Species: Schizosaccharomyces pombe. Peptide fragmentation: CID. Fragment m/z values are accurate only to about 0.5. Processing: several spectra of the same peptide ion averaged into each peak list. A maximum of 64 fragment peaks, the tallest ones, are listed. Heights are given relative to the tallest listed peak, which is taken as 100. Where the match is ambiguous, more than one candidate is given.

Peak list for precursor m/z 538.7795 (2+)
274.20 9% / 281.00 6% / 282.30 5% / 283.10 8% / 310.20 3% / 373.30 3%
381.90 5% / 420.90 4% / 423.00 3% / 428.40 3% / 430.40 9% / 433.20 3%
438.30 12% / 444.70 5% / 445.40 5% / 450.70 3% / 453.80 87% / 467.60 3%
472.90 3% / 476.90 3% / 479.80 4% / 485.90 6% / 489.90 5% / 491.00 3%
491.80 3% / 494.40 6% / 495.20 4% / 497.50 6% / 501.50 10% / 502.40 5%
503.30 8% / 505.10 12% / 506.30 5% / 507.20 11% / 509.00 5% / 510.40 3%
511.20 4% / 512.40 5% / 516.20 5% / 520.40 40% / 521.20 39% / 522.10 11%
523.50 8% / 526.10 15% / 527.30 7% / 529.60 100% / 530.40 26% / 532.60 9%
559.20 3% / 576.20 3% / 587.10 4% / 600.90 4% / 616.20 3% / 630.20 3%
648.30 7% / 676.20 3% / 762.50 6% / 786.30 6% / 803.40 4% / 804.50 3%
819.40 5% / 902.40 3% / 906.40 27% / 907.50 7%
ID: AVSGNM[+15.9949]AGVVR (confidence 99%)
PTMs: oxidation on M6
Formula: C43H77N15O15S
Backbone bonds with an ion: 9 of 10
Protein match: Vacuolar protein-sorting-associated protein 46 (did2, O60074)
Protein positions: 87-97
Protein's organism: Schizosaccharomyces pombe
Fragment matches:
529.60 p-H2O^2
453.80 y9^2
906.40 y9
501.50 y5
430.40 y4
274.20 y2
648.30 y6
907.50 y9 isotope
786.30 b9-NH3
762.50 y7
819.40 y8
803.40 b9
902.40 b10
373.30 y3
804.50 b9 isotope
576.20 b6
559.20 b6-NH3